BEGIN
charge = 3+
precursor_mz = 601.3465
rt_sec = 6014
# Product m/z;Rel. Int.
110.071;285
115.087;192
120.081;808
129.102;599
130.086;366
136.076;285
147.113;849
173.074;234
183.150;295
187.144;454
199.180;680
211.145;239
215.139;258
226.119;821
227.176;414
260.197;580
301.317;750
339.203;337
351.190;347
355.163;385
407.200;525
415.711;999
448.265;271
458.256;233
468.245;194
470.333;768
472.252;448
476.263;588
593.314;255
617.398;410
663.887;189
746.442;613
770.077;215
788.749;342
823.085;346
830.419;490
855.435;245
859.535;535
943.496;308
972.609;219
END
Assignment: PQIHPQEIIEFPILK
Estimated probability: 0.99
Elemental formula: C86H136N20O22
Protein: ERI1 exoribonuclease 3 (Eri3, Q8C460)
Location: 158-172
Peak identities: 415.711 = b7 2+; 147.113 = y1; 226.119 = b2; 120.081 = imm(F); 470.333 = y4; 199.180 = II-CO internal; 746.442 = y6; 129.102 = y1-H2O; 476.263 = b4; 260.197 = y2; 859.535 = y7; 407.200 = b7-NH3 2+; 830.419 = b7; 187.144 = y3 2+; 472.252 = b8 2+; 227.176 = II internal; 617.398 = y5; 355.163 = PQE internal; 130.086 = y1-NH3; 351.190 = b6 2+; 339.203 = b3; 943.496 = b8; 183.150 = PI-CO internal; 110.071 = imm(H); 448.265 = a4; 593.314 = b10 2+; 211.145 = PI internal; 458.256 = b4-H2O; 972.609 = y8; 468.245 = PQEI internal; 663.887 = y11 2+

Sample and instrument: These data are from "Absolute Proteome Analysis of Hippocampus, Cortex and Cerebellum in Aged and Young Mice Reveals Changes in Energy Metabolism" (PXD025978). The specimen is from Mus musculus. Conditions of this sample: strain: C57BL/10J; extract: SDS lysate, MED FASP LysC and trypsin digest. The proteins underwent trypsin digestion. Acquisition: HCD on Q Exactive HF.